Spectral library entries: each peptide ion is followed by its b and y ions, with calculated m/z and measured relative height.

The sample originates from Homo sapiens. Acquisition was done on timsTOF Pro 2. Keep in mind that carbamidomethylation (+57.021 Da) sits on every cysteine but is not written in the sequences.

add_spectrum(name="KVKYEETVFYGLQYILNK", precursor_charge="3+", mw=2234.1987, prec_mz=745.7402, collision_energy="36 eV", x=[374.240,439.735,487.324,562.803,878.462,948.551,1054.059,1111.615], relInt=[39,69,36,100,63,73,76,15], label=["y(3)","b(7)(2+)","y(4)","b(9)(2+)","b(7)","y(8)","y(17)(2+)","y(9)"])

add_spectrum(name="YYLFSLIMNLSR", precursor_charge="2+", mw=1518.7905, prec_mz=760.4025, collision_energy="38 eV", x=[327.134,375.235,440.218,489.278,620.318,733.403,787.403,846.487,933.519,1080.587,1193.671], relInt=[100,34,75,25,25,84,61,98,14,53,81], label=["b(2)","y(3)","b(3)","y(4)","y(5)","y(6)","b(6)","y(7)","y(8)","y(9)","y(10)"])

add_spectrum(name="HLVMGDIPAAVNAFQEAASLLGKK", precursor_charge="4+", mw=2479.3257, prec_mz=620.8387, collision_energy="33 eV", x=[223.160,251.150,332.229,350.219,358.737,445.313,481.259,538.281,558.397,596.340,645.429,653.308,688.880,716.466,766.392,773.933,787.504,809.452,847.422,857.978,916.546,1005.519,1044.605,1376.753,1546.859], relInt=[45,24,58,83,74,17,85,43,45,13,100,81,14,42,65,52,52,30,60,36,58,48,39,46,64], label=["y(4)(2+)","b(2)","y(3)","b(3)","y(7)(2+)","y(4)","b(4)","b(5)","y(5)","y(11)(2+)","y(6)","b(6)","y(13)(2+)","y(7)","b(7)","y(15)(2+)","y(8)","y(16)(2+)","b(16)(2+)","y(17)(2+)","y(9)","b(10)","y(10)","y(13)","y(15)"])

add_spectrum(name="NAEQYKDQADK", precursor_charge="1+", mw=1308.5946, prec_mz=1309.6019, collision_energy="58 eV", x=[576.262,704.357,734.347,849.374,867.421,977.432,995.479,1163.496], relInt=[60,30,27,27,67,100,98,55], label=["y(5)","y(6)","b(6)","b(7)","y(7)","b(8)","y(8)","b(10)"])